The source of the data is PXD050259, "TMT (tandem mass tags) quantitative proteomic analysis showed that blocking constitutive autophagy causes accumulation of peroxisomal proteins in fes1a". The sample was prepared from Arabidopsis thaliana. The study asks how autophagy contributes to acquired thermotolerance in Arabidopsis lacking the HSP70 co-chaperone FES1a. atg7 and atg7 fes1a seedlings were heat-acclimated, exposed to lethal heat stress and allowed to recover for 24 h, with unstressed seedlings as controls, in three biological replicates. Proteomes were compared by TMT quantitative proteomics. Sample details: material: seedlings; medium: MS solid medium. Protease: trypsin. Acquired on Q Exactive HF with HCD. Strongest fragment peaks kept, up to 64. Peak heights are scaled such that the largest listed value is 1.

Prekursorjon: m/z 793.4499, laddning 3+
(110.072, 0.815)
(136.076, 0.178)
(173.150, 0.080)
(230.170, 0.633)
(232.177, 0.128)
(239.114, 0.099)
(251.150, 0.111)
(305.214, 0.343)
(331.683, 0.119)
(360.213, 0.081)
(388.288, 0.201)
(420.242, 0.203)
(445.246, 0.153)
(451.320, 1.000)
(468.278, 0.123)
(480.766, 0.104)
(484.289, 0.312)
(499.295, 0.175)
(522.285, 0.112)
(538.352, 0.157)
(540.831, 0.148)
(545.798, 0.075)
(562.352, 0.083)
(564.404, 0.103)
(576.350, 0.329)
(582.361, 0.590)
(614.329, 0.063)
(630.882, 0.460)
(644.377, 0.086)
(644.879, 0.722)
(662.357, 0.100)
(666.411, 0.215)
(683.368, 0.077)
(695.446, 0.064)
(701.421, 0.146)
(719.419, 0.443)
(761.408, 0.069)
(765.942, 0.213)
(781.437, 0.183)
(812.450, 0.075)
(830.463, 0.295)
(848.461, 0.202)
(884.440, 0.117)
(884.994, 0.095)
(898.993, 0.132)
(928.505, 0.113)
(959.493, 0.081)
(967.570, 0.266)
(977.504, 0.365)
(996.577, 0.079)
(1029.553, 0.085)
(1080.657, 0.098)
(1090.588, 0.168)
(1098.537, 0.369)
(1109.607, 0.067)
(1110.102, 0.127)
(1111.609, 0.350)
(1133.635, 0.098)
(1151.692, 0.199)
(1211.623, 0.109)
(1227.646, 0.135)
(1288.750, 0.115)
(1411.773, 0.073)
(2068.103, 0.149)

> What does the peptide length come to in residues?
Peptide length = 12 residues.

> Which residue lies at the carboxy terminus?
That is lysine (K).

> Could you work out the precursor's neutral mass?
Mass (neutral) 2377.328 Da, computed as (m/z − 1.00728) × 3.

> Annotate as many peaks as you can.
451.320 -> y1, 582.361 -> y2, 719.419 -> y3, 360.213 -> y3(2+), 848.461 -> y4, 977.504 -> y5, 1090.588 -> y6, 545.798 -> y6(2+), 1227.646 -> y7, 614.329 -> y7(2+), 1411.773 -> y9, 420.242 -> b1, 967.570 -> b3, 484.289 -> b3(2+), 1080.657 -> b4, 540.831 -> b4(2+), 1151.692 -> b5, 576.350 -> b5(2+), 1288.750 -> b6, 644.879 -> b6(2+), 701.421 -> b7(2+), 765.942 -> b8(2+), 830.463 -> b9(2+), 898.993 -> b10(2+), 959.493 -> y5-18, 251.150 -> internal HI, 110.072 -> immonium H, 305.214 -> cleaved tag

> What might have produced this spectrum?
(+304.21)-DK(+304.21)DLAHIEEHMK(+304.21)
How sure: very high, 99%
Next best: none found

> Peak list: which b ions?
b1, b3, b4, b5, b6, b7, b8, b9 and b10.

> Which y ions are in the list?
y1, y2, y3, y4, y5, y6, y7 and y9.

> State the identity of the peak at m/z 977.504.
The peak at m/z 977.504 comes from y5, that is, the last 5 residues (EEHMK), charge 1+.